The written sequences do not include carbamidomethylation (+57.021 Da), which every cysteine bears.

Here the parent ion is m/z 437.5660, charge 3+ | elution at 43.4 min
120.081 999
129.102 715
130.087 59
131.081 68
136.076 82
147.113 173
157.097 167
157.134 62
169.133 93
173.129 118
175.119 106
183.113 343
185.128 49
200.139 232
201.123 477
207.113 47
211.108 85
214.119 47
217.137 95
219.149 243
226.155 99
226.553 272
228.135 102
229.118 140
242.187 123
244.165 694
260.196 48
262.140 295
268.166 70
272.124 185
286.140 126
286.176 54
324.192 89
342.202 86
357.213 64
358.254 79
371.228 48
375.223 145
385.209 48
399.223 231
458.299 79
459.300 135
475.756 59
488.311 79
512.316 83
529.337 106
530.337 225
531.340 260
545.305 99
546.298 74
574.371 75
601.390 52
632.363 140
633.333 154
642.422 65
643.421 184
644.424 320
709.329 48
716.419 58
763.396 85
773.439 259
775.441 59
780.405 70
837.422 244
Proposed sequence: FVNLGFSGGERK (prob. 99%)
Modifications: none; Calculated monoisotopic mass: 1309.6779 Da; Mass error: -1.3 ppm; Bonds covered: 6 of 11; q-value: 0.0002; Source protein: FeS assembly ATPase SufC (Ferpe_1683, H9UDZ8); Residues: 140-151; Species: Fervidobacterium pennivorans; Residues the ladder does not order: F1-N3, G8-R11
Fragment matches: 120.081 -> F immonium, 129.102 -> y1-H2O, 130.087 -> y1-NH3, 147.113 -> y1, 219.149 -> a2, 475.756 -> y9++, 546.298 -> y5, 633.333 -> y6, 780.405 -> y7, 837.422 -> y8

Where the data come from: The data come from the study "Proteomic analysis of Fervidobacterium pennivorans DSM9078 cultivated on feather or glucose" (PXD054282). Sample: Fervidobacterium pennivorans DSM 9078. Conditions of this sample: strain: DSM 9078; genome: CP003260. Peptides were generated by digestion with trypsin. The spectra were recorded on Orbitrap Exploris 480.